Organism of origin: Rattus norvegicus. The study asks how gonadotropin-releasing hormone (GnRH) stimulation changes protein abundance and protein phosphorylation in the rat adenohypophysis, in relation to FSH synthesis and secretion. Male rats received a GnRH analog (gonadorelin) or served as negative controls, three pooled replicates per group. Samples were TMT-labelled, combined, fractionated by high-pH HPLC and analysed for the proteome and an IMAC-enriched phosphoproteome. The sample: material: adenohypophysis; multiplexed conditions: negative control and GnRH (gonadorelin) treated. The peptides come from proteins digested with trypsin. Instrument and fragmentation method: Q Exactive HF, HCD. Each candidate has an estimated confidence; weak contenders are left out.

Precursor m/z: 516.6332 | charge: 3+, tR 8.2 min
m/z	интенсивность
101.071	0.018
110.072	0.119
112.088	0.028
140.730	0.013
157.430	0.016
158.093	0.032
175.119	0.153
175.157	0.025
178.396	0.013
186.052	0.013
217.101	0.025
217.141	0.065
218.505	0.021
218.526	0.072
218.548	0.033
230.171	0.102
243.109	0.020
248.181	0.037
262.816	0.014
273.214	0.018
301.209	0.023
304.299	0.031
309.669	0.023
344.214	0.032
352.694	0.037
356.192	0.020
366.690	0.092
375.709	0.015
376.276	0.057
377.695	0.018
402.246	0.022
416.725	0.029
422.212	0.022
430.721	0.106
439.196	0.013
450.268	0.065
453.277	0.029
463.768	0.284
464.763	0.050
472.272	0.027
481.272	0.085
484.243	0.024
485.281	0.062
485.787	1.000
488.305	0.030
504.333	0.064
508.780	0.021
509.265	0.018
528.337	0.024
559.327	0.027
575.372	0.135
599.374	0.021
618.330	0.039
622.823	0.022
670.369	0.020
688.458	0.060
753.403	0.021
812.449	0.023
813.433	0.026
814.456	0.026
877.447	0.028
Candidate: (tmt)-NHHNQLAQK(tmt)
Assignment confidence: near certain
Modifications: a TMT 6/10/11-plex tag on the N-terminus and a TMT 6/10/11-plex tag on K9
Formula: C61[13C]8H112N20[15N]2O18
Monoisotopic mass: 1546.8734 Da
Precursor mass error: +2.8 ppm
Intensity explained: 28%
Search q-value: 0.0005
Source protein: Nuclear migration protein nudC (Nudc, Q63525)
Location: 60-68
Organism: Rattus norvegicus
Cleavage: one end was not made by the enzyme
Residues the ladder does not order: none
Annotated peaks: 575.372 = y3; 110.072 = imm. H; 430.721 = b5^2; 230.171 = tag ion; 366.690 = b4^2; 481.272 = b2; 504.333 = y2; 688.458 = y4; 376.276 = y1; 618.330 = b3; 344.214 = b1; 453.277 = a2; 309.669 = b3^2; 422.212 = b5-NH3^2; 356.192 = internal NQL; 101.071 = imm. Q